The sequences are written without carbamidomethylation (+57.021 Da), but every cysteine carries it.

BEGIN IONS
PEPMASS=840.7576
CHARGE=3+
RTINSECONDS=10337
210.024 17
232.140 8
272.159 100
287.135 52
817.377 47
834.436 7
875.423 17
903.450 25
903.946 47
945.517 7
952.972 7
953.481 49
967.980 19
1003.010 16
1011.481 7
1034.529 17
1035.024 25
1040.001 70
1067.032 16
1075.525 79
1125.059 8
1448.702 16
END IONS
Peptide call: TGLVAGSGGASTLN[Deamidated]QMEALDTLREK - 0.30 or TGLVAGSGGASTLNQ[Deamidated]MEALDTLREK - 0.10 or something unlisted - 0.60
The peaks do not settle the modification site.
Neutral mass: 2519.251 Da
Fragment ions (best match):
* 272.159 = b3
* 875.423 = y15++
* 967.980 = y18++
* 1011.481 = y19++
* 1040.001 = y20++
* 1075.525 = y21++
* 1125.059 = y22++
* 1448.702 = y12

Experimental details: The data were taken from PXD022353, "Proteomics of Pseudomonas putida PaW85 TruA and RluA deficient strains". Taxon: Pseudomonas putida KT2440. Conditions of this sample: strain: PaW85 (KT2440 isogenic); material: whole cells; genotype: truA deletion; medium: M9 glucose + casamino acids; time: mid-log phase. Proteolytic enzyme: trypsin. The measurements were made on LTQ Orbitrap XL.